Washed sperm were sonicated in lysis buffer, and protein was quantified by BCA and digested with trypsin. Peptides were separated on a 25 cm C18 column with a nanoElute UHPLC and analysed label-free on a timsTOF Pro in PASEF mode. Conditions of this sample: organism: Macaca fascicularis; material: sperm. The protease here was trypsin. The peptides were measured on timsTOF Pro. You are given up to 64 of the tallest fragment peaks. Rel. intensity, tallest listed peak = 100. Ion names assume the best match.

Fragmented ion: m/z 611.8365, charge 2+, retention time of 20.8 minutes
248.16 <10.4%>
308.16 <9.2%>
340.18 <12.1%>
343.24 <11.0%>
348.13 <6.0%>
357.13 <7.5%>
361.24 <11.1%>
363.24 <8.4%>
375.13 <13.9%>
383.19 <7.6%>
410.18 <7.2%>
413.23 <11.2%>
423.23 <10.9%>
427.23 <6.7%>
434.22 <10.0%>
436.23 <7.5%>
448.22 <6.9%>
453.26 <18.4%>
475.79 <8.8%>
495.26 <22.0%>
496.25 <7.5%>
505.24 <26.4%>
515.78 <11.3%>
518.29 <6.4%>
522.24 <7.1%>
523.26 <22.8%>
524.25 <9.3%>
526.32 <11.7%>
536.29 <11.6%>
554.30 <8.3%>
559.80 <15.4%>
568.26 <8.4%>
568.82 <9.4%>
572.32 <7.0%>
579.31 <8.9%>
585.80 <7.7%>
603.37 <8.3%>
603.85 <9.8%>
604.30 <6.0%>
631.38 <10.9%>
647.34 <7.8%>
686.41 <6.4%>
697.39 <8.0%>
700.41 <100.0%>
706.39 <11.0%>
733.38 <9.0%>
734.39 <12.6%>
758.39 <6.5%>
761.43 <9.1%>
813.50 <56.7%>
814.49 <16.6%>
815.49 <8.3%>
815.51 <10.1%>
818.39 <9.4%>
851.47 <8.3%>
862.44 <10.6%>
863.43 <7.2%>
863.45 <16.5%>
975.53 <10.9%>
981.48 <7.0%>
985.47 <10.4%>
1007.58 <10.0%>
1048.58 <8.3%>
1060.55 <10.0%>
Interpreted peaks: 248.16: y2, 361.24: y3, 603.37: y5, 813.50: y7, 475.79: y8++, 1007.58: y9, 410.18: b4, 523.26: b5, 862.44: b8, 975.53: b9, 343.24: y3-H2O, 559.80: y10-NH3++, 436.23: internal-QGHL
Peptide call: SQGHLPIELTK
Confidence: 99%
PTMs: none; Formula: C54H91N15O17; Explained intensity: 24%; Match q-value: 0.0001; Observed mass: 1221.658 Da; Order not fixed by the main ion series: S1-Q2, I7-E8, T10-K11